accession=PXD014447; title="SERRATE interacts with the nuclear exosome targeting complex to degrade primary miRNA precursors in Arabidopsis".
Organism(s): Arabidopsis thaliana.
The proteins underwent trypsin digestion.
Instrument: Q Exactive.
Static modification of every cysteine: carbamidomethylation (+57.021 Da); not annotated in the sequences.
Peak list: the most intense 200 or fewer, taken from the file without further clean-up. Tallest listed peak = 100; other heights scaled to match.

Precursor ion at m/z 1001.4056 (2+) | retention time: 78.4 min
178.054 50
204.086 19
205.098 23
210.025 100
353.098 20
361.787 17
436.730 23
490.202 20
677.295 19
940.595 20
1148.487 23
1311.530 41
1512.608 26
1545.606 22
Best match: REGGGGYGGGEGGGYGGSGGGGGW (prob. 0.90)
Mods: none
Theoretical neutral mass: 2000.7997 Da
Precursor error: -1.5 ppm
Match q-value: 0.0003
Residues the ladder does not order: R1-G5, G6-Y7, G8-G14, G16-S18
What each peak is:
205.098: y(1)
490.202: y(6)
677.295: b(7)
1148.487: b(14)
1311.530: b(15)
1512.608: b(18)
1545.606: y(19)